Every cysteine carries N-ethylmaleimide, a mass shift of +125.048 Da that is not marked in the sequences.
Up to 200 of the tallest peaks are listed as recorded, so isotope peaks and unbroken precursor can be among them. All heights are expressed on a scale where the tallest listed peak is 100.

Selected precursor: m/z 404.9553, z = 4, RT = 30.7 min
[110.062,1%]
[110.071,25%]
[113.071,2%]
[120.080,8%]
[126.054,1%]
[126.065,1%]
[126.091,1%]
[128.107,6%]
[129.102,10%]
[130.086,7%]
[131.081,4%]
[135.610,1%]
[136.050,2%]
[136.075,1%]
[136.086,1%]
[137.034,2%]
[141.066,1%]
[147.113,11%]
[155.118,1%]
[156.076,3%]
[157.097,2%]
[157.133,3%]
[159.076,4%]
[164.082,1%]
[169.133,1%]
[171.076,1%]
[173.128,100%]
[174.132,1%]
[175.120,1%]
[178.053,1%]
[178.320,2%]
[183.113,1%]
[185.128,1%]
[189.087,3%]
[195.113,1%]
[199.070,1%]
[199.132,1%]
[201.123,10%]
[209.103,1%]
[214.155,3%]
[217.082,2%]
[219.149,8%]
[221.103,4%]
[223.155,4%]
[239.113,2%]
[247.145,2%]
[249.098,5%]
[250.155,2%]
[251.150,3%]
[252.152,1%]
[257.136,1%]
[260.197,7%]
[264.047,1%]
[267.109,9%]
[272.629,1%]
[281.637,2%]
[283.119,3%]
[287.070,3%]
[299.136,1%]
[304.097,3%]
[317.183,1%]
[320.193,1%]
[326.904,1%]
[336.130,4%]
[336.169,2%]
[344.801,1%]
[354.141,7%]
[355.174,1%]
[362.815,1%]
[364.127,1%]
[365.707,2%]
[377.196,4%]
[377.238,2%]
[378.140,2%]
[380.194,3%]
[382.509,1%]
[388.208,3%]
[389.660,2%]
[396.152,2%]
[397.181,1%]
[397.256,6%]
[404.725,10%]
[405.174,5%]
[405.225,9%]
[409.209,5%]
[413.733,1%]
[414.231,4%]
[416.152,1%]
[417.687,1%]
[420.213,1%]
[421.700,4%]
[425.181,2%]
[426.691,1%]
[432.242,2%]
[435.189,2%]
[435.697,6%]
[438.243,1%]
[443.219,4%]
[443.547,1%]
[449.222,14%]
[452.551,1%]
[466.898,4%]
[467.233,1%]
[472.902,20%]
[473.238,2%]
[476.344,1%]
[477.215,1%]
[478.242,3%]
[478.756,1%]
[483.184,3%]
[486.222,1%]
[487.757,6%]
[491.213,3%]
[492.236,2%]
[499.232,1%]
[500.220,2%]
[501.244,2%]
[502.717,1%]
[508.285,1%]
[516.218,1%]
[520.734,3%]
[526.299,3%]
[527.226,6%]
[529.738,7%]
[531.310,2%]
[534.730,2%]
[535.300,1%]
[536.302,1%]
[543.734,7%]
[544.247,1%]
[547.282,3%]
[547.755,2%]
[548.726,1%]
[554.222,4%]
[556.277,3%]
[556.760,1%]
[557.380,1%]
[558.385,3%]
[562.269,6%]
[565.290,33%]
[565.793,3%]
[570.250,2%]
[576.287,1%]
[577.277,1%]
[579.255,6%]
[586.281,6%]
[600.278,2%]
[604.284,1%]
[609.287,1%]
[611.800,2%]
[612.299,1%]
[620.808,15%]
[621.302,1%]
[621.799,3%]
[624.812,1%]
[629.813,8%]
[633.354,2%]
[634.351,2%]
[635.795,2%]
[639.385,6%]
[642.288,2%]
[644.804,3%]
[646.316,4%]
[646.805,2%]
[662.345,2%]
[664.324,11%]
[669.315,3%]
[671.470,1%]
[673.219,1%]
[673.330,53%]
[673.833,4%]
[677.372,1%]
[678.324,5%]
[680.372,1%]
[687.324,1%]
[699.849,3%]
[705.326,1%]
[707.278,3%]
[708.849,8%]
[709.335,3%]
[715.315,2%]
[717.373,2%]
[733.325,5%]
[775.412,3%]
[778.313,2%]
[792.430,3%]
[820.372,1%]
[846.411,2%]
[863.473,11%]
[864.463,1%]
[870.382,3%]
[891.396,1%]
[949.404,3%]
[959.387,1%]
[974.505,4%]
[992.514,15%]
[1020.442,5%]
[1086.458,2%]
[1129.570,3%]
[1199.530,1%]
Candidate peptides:
1) SLASEHEAH[Oxidation]LEHIK (confidence 90%)
Modified residues: oxidation on H9 | Mass error: -2.1 ppm | Cleavages seen: 12 of 13
Marked peaks:
y1: 147.113
y2: 260.197
y3: 397.256
y3++: 199.132
y4: 526.299
y5: 639.385
y5++: 320.193
y6: 792.430
y7: 863.473
y7++: 432.242
y8: 992.514
y9: 1129.570
y9++: 565.290
y9+++: 377.196
y10++: 629.813
y10+++: 420.213
y11++: 673.330
y11+++: 449.222
y12++: 708.849
y12+++: 472.902
b2: 201.123
y1-H2O: 129.102
y1-NH3: 130.086
y4-H2O: 508.285
y6-NH3: 775.412
y6-NH3++: 388.208
y8-H2O: 974.505
y8-H2O++: 487.757
y10-H2O++: 620.808
y10-NH3++: 621.302
y11-H2O++: 664.324
y12-H2O++: 699.849
b2-H2O: 183.113
a2: 173.128
int. AS-CO: 131.081
int. AS-H2O: 141.066
int. LA-CO: 157.133
int. AS: 159.076
int. LA: 185.128
int. SE-CO: 189.087
int. SE-H2O: 199.070
int. SE: 217.082
int. HI-CO: 223.155
int. EH-CO: 239.113
int. EH-H2O: 249.098
int. HI: 251.150
int. EH: 267.109
int. SEH-H2O: 336.130
int. SEH: 354.141
int. EHE-H2O: 378.140
int. LEH: 380.194
int. EHE: 396.152
int. ASEH: 425.181
int. SEHE: 483.184
immonium H: 110.071
a2 M+1: 174.132
int. HI M+1: 252.152
y12+++ M+1: 473.238
y9++ M+1: 565.793
y11++ M+1: 673.833

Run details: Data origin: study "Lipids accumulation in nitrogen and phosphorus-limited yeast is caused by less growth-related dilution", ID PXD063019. The study covers Yarrowia lipolytica and Rhodotorula toruloides. Recorded for this sample: strain: IFO0880; material: cells; method: label-free data-dependent acquisition, Orbitrap Fusion Lumos. The digesting enzyme was trypsin. Fragmentation method: HCD.